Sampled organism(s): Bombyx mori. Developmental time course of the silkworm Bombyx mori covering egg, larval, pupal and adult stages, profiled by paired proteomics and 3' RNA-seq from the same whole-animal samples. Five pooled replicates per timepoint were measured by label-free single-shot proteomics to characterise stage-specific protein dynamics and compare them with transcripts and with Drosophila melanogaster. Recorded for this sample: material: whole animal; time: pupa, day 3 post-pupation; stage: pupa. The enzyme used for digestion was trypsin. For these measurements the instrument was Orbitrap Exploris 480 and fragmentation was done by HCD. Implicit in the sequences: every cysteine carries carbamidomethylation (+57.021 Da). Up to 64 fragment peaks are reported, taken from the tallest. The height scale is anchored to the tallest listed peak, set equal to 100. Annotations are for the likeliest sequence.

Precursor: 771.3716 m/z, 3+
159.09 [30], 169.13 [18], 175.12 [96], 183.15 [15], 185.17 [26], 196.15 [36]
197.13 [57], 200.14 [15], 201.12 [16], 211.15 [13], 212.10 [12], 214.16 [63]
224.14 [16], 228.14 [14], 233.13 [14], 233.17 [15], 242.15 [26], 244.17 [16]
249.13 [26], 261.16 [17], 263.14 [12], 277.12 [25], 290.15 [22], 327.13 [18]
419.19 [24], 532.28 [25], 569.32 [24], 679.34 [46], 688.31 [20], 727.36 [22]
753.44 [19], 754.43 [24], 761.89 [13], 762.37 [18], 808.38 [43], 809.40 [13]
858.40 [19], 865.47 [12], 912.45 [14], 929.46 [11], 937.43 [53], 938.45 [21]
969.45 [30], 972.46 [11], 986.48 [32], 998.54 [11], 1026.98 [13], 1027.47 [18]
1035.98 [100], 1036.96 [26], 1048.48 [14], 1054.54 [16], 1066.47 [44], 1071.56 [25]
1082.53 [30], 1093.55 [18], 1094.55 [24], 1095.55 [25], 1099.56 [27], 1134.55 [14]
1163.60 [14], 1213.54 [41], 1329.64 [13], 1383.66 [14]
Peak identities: 175.12 -> y1 +R, 290.15 -> y2 +D, 419.19 -> y3 +E, 532.28 -> y4 +I, 679.34 -> y5 +F, 808.38 -> y6 +E, 937.43 -> y7 +E, 1066.47 -> y8 +E, 1213.54 -> y9 +F, 1383.66 -> y11 +GI, 1035.98 -> y17^2+, 242.15 -> b2 +QL, 929.46 -> b8, 986.48 -> b9 +G, 1099.56 -> b10 +I, 1026.98 -> y17-H2O^2+, 1027.47 -> y17-NH3^2+, 224.14 -> b2-H2O, 969.45 -> b9-NH3, 1082.53 -> b10-NH3, 938.45 -> b16-H2O^2+, 214.16 -> a2, 1071.56 -> a10, 183.15 -> internal LP-CO, 211.15 -> internal LP, 233.17 -> internal IF-CO, 249.13 -> internal FE-CO, 261.16 -> internal IF, 277.12 -> internal FE, 688.31 -> internal PFRGDD
Candidates: {"QLPFRGDDGIFEEEFIEDR": 0.90}
Modifications: none
Theoretical neutral mass: 2311.0757 Da
Error: +7.5 ppm
Matched intensity: 59%
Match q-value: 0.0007
Neutral mass: 2311.093 Da
Residues whose order the peaks leave open: Q1-L2, P3-D8